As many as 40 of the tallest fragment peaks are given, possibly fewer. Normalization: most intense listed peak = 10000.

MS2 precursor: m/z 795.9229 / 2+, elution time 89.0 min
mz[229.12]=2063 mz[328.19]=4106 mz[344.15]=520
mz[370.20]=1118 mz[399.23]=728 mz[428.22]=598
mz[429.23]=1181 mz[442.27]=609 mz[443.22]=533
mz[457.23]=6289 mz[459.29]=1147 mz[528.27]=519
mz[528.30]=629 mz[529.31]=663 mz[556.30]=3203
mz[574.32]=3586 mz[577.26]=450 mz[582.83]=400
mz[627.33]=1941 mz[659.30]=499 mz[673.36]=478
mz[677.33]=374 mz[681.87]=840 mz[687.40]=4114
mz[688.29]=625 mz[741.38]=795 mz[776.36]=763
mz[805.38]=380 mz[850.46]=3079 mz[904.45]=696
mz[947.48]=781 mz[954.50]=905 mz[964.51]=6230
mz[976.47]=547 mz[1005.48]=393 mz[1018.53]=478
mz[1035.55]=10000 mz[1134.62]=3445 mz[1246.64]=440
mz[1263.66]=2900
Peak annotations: no assignments
What it could be: unassigned
Precursor neutral mass: 1589.831 Da

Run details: The sample was taken from Adineta vaga. The sample: material: whole animal soluble protein extract. Peptides were produced with trypsin as the protease. Run on timsTOF Pro.